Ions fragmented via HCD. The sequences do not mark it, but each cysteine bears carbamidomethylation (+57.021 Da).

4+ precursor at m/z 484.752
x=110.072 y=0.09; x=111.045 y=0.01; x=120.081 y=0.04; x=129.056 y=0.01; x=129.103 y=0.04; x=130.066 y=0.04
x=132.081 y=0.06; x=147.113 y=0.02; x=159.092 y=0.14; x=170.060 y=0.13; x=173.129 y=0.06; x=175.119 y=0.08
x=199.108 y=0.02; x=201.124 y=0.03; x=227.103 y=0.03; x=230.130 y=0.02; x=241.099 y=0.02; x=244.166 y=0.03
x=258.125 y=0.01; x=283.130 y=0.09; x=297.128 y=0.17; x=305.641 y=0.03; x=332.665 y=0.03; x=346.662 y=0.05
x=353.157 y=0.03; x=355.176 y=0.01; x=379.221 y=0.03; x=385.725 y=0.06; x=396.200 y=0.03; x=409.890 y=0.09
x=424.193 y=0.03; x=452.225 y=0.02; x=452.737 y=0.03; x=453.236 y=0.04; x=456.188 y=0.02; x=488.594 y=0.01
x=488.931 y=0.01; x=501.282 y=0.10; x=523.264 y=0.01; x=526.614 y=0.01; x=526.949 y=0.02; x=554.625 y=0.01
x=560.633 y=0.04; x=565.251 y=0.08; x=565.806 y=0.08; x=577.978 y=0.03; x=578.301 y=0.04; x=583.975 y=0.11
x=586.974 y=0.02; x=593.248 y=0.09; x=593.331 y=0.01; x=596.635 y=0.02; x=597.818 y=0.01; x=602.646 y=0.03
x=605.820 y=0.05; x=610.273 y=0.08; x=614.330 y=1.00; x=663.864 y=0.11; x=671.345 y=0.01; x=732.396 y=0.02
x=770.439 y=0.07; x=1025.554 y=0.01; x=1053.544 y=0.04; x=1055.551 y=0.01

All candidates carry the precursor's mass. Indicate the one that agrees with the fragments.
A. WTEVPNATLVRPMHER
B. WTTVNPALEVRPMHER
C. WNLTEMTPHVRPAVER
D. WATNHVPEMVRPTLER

The answer is D. The number of matched b and y ions is 2 for A, 3 for B, 2 for C and 14 for D.

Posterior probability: 99%
Peak assignments:
ion	m/z
immonium H	110.072
immonium W	159.092
y(1)	175.119
int. PT	199.108
int. PE	227.103
a(2)	230.130
b(2)	258.125
b(5)-NH3++	297.128
b(5)++	305.641
b(6)-NH3++	346.662
int. TNH	353.157
b(6)++	355.176
y(10)+++	409.890
int. ATNH	424.193
int. TNHV	452.225
b(4)-NH3	456.188
y(12)+++	488.594
y(12)+++ M+1	488.931
y(8)++	501.282
y(13)+++	526.614
y(13)+++ M+1	526.949
y(9)++	565.806
y(15)+++	583.975
b(5)-NH3	593.248
y(10)-NH3++	605.820
b(5)	610.273
y(10)++	614.330
y(11)++	663.864
y(12)++	732.396